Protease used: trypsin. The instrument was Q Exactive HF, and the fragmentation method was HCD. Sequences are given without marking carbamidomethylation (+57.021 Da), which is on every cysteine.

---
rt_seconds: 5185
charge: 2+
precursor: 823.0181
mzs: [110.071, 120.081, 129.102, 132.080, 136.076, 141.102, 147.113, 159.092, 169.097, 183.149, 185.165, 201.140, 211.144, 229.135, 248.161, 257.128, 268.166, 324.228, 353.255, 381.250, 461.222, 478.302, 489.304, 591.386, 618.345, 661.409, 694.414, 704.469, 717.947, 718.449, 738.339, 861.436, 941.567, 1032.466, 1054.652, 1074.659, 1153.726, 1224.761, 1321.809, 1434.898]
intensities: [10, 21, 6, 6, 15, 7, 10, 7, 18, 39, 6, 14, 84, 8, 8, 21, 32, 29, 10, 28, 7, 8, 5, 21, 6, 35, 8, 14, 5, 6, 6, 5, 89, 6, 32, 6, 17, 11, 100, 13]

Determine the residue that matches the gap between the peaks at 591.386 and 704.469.
That is a gap of 113.083, so it matches leucine or isoleucine (L/I) (residue mass 113.084).

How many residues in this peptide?
The peptide has 15 residues.

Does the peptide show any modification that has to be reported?
Modifications to report: none.

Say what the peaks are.
147.113 -> y1 +K; 248.161 -> y2 +T; 489.304 -> y4 +QI; 618.345 -> y5 +E; 941.567 -> y8 +PLL; 1054.652 -> y9 +L; 1153.726 -> y10 +V; 1224.761 -> y11 +A; 1321.809 -> y12 +P; 661.409 -> y12²⁺; 1434.898 -> y13 +L; 717.947 -> y13²⁺; 211.144 -> b2 +LP; 324.228 -> b3 +L; 591.386 -> b6 +PAV; 704.469 -> b7 +L; 129.102 -> y1-H2O; 183.149 -> a2; 141.102 -> int. PA-CO; 169.097 -> int. PA; 268.166 -> int. PAV; 381.250 -> int. LPAV; 478.302 -> int. PLPAV; 694.414 -> int. PLLEQI; 718.449 -> y13²⁺ M+1

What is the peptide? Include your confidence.
  LPLPAVLPLLEQITK - 99%

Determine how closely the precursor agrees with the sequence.
Computed m/z 823.0186, giving -0.6 ppm error.

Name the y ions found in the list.
y1, y2, y4, y5, y8, y9, y10, y11, y12 and y13.